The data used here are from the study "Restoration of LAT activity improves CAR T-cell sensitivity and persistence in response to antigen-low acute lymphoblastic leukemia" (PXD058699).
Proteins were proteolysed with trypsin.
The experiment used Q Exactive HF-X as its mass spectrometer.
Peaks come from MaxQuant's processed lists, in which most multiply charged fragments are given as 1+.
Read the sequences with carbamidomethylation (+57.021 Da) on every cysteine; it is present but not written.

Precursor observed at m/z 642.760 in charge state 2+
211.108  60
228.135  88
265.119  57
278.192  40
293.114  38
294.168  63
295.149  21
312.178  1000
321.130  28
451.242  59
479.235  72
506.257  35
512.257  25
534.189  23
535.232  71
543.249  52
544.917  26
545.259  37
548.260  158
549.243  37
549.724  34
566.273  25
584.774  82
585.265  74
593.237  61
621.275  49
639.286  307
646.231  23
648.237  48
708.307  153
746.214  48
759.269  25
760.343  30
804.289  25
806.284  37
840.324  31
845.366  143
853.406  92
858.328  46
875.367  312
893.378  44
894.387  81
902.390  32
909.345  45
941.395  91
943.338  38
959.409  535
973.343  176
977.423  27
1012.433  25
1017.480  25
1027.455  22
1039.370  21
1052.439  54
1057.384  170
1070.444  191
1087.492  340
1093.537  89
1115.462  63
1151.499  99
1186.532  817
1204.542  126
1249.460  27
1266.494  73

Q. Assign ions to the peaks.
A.
ion	m/z
y(2) +HR	312.178
y(5) +PDD	639.286
y(6) +S[+79.9663]	806.284
y(7) +H	943.338
y(9) +GG	1057.384
b(2) +VQ	228.135
b(5) +GGH	479.235
b(6) +S[+79.9663]	646.231
b(9) +PDD	973.343
y(2)-H2O	294.168
y(2)-NH3	295.149
y(5)-H2O	621.275
y(6)-H3PO4	708.307
y(7)-H3PO4	845.366
y(8)-H3PO4	902.390
y(9)-H3PO4	959.409
y(9)-H2O	1039.370
b(2)-NH3	211.108
b(6)-H3PO4	548.260
b(8)-H3PO4	760.343
b(9)-H3PO4	875.367
b(10)-H3PO4	1012.433
a(5)	451.242

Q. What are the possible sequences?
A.
- VQGGHS[+79.9663]PDDHR (very high, 99%)

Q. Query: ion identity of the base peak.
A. mz=312.178; ion=y(2); description=the last 2 residues (HR), charge 1+

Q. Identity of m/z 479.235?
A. The peak at m/z 479.235 is b(5): the first 5 residues (VQGGH), charge 1+.

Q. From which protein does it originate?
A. BCLAF1 and THRAP3 family member 3 (BCLAF3, A2AJT9), residues 134 to 144.